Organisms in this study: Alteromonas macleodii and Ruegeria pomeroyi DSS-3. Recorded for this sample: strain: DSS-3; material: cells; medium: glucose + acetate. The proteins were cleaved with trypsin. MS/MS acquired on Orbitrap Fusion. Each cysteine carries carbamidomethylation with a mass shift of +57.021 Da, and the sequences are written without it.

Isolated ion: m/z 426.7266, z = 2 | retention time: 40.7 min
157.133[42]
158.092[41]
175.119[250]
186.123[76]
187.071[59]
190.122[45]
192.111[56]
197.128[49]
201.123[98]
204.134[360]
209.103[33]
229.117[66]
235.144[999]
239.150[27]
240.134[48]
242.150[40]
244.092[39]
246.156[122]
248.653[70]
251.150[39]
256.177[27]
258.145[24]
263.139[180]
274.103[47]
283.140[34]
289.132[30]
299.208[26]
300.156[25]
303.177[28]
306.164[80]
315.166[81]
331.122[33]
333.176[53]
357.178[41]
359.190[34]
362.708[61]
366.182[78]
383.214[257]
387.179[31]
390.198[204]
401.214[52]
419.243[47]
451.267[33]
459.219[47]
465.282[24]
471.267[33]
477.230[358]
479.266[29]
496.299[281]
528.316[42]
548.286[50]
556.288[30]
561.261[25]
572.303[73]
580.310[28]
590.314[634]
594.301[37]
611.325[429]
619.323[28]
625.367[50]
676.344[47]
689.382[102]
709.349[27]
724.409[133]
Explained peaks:
186.123  y2-18
187.071  GE internal
201.123  LS internal
204.134  y2
235.144  a2
240.134  LSG-18 internal
244.092  GEG internal
258.145  LSG internal
263.139  b2
274.103  SGE internal
315.166  y3-18
331.122  SGEG internal
333.176  y3
390.198  y4
459.219  y5-18
477.230  y5
572.303  y6-18
590.314  y6
689.382  y7
Possible identities:
- YVLSGEGK	secure
Mods: none
Molecular formula: C38H61N9O13
Calculated mass: 851.4389 Da
Mass error: -0.3 ppm
Bonds covered: 6 of 7
Protein: Enolase (eno, Q5LQL4)
Location: 254-261
Species: Ruegeria pomeroyi
Precursor neutral mass: 851.439 Da
Residues the ladder does not order: G7-K8
Another precursor seems to contribute: GALDIHAR (2+, m/z 426.74): y1 175.119, b3 242.150, y2 246.156, b4 357.178, y3 383.214, y4 496.299, y5 611.325, y6 724.409